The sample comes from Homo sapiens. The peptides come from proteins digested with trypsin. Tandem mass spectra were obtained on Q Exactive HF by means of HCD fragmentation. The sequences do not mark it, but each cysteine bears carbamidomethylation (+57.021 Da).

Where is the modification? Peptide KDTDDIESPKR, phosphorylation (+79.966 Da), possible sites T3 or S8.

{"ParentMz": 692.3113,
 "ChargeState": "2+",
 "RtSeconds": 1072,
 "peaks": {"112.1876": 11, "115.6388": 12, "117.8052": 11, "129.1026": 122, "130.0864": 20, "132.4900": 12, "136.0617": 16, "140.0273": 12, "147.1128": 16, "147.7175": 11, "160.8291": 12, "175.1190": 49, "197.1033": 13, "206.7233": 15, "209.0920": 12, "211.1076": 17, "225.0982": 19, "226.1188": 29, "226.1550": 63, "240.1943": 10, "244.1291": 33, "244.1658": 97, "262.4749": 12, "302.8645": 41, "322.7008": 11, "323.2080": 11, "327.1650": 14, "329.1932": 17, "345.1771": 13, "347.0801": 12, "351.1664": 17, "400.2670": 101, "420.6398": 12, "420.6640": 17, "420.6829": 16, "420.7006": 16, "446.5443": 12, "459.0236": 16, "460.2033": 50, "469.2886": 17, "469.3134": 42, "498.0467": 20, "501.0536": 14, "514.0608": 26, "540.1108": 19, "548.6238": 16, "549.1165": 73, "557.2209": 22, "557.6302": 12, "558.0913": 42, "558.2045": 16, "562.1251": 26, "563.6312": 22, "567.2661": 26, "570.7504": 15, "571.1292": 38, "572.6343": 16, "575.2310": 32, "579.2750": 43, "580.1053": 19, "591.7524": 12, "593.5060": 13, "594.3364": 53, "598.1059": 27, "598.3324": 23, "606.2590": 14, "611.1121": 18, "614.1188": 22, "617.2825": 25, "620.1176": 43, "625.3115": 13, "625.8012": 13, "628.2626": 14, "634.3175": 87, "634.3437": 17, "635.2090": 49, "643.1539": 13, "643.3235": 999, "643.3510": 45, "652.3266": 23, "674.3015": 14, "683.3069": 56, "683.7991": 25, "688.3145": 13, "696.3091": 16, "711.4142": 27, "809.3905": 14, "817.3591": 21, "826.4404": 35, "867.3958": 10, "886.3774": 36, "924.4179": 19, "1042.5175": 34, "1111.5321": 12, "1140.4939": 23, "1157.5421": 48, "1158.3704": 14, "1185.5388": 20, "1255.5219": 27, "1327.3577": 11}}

The modification lies on S8, hence KDTDDIES[Phospho]PKR. The signal assigned to b4 at 460.2033, y4 at 567.2661 and b5 at 575.2310 is compatible with S8 and not with T3.

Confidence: 99%
Fragment matches:
* 175.12 = y1
* 226.12 = b2-H2O
* 226.16 = internal PK
* 244.13 = b2
* 327.17 = b3-H2O
* 345.18 = b3
* 400.27 = y3
* 460.20 = b4
* 469.29 = y4-H3PO4
* 557.22 = b5-H2O
* 558.20 = b5-NH3
* 567.27 = y4
* 570.75 = y9^2
* 575.23 = b5
* 579.28 = y10-H3PO4^2
* 598.33 = y5-H3PO4
* 628.26 = y10^2
* 643.32 = p-H3PO4^2
* 683.31 = p-H2O^2
* 683.80 = p-NH3^2
* 688.31 = b6
* 696.31 = y5
* 711.41 = y6-H3PO4
* 809.39 = y6
* 817.36 = b7
* 826.44 = y7-H3PO4
* 886.38 = b8-H3PO4
* 924.42 = y7
* 1042.52 = y9-H3PO4
* 1111.53 = b10-H3PO4
* 1140.49 = y9
* 1157.54 = y10-H3PO4
* 1255.52 = y10